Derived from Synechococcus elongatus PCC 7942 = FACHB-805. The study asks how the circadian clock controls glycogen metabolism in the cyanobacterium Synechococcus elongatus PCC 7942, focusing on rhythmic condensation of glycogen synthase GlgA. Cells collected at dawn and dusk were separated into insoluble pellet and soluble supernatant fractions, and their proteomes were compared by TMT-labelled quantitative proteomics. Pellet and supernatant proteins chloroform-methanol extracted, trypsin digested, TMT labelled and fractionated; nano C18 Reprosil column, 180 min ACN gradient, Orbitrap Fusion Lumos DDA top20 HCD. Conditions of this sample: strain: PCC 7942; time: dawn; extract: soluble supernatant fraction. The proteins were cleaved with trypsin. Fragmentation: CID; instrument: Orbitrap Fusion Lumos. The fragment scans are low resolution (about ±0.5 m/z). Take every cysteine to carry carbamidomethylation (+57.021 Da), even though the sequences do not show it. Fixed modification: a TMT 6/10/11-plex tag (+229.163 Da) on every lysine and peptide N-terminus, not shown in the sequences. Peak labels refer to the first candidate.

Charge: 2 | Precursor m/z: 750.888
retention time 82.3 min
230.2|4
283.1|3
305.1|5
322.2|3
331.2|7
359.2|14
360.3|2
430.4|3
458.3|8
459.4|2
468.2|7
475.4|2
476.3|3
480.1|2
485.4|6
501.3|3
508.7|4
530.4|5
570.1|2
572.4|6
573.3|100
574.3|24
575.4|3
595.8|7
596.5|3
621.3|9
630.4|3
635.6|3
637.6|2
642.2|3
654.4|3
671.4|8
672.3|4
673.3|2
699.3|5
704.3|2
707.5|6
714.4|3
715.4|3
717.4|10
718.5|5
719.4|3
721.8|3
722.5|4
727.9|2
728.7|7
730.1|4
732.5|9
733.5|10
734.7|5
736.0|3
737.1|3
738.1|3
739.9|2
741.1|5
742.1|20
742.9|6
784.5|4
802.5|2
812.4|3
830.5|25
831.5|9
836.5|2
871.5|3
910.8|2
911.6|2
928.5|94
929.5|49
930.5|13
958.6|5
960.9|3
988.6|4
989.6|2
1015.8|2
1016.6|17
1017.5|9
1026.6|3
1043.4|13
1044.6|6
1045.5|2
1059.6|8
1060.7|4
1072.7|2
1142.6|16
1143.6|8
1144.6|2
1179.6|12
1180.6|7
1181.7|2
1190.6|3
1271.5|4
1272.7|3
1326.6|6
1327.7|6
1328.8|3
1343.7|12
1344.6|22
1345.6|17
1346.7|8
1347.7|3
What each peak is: 322.2 y2 +FR, 485.4 y3 +Y, 671.4 y4 +W, 784.5 y5 +L, 871.5 y6 +S, 928.5 y7 +G, 1043.4 y8 +D, 1142.6 y9 +V, 359.2 b1 +E, 458.3 b2 +V, 573.3 b3 +D, 630.4 b4 +G, 717.4 b5 +S, 830.5 b6 +L, 1016.6 b7 +W, 1179.6 b8 +Y, 468.2 y3-NH3, 699.3 b5-H2O, 812.4 b6-H2O, 331.2 a1, 430.4 a2, 802.5 a6, 988.6 a7, 742.1 parent-H2O++, 360.3 b1 M+1, 459.4 b2 M+1, 574.3 b3 M+1, 672.3 y4 M+1, 718.5 b5 M+1, 831.5 b6 M+1, 929.5 y7 M+1, 1017.5 b7 M+1, 1044.6 y8 M+1, 1143.6 y9 M+1, 1180.6 b8 M+1
ID: EVDGSLWYFR, 0.99
Molecular formula: C68[13C]4H102N15[15N]O19
Calculated monoisotopic mass: 1499.7612 Da
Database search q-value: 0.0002
Protein's organism: Synechococcus sp.